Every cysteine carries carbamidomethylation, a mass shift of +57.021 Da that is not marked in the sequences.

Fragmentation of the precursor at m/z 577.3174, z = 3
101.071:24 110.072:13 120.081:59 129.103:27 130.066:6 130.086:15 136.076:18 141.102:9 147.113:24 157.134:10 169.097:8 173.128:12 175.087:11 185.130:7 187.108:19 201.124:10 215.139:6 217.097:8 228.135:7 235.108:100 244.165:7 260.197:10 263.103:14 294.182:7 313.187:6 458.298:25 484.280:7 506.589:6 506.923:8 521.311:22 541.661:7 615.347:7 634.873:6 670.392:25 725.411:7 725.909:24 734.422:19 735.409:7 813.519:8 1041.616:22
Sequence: DFQALNPMKQVPTLK
Estimated confidence: 0.99
Runners-up: none
Modified residues: none; Calculated mass: 1728.9233 Da; Precursor error: +4.1 ppm; Explained intensity: 73%; Precursor neutral mass: 1728.930 Da; Residues the ladder does not order: D1-F2, L5-N6, P7-M8, K9-V11, P12-T13
Fragment assignments: 101.071 [imm. Q]; 120.081 [imm. F]; 129.103 [y1-H2O]; 130.086 [y1-NH3]; 147.113 [y1]; 157.134 [int. AL-CO]; 185.130 [int. AL]; 215.139 [int. TL]; 228.135 [int. LN]; 235.108 [a2]; 260.197 [y2]; 263.103 [b2]; 313.187 [int. QAL]; 458.298 [y4]; 521.311 [y9^2+]; 634.873 [y11^2+]; 670.392 [y12^2+]; 725.411 [y13-H2O^2+]; 725.909 [y13-NH3^2+]; 734.422 [y13^2+]; 813.519 [y7]; 1041.616 [y9]

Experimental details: Sample: Homo sapiens. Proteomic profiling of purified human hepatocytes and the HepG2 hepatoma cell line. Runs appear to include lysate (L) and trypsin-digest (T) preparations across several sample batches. Sample details: method: Q Exactive, LC-MS/MS. The peptides come from proteins digested with trypsin. Fragmentation by HCD.